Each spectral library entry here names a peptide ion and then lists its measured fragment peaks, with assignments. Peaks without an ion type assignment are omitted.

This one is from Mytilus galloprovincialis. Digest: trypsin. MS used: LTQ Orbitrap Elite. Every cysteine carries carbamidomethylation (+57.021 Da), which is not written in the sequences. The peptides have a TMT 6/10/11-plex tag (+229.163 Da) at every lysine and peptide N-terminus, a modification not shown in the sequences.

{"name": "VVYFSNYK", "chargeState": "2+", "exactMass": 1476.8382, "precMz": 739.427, "peakList": [[120.081, 0.05, "imm. F"], [136.075, 0.11, "imm. Y"], [230.170, 1.00, "intact tag"], [301.243, 0.35, "a1"], [329.239, 0.44, "b1"], [376.274, 0.16, "y1"], [400.311, 0.04, "a2"], [428.306, 0.27, "b2"], [539.339, 0.15, "y2"], [591.369, 0.22, "b3"], [653.379, 0.13, "y3"], [825.465, 0.10, "b5"], [887.483, 0.26, "y5"], [939.511, 0.20, "b6"], [1033.514, 0.04, "y6-17"], [1050.542, 0.22, "y6"], [1149.607, 0.13, "y7"]]}
Assignment confidence: 99%

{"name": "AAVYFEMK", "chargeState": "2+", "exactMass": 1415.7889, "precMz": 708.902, "peakList": [[120.080, 0.05, "imm. F"], [136.075, 0.05, "imm. Y"], [230.170, 1.00, "intact tag"], [273.212, 0.16, "a1"], [301.207, 0.30, "b1"], [334.175, 0.06, "int(AVY)"], [344.248, 0.16, "a2"], [372.244, 0.55, "b2"], [376.275, 0.24, "y1"], [443.317, 0.10, "a3"], [471.312, 0.39, "b3"], [507.316, 0.17, "y2"], [606.381, 0.04, "a4"], [618.347, 0.07, "y3-18"], [634.375, 0.25, "b4"], [636.356, 0.11, "y3"], [753.443, 0.05, "a5"], [781.441, 0.13, "b5"], [783.424, 0.20, "y4"], [910.487, 0.41, "b6"], [946.487, 0.34, "y5"], [1041.524, 0.06, "b7"], [1045.553, 0.08, "y6"], [1116.588, 0.15, "y7"]]}
Assignment confidence: 99%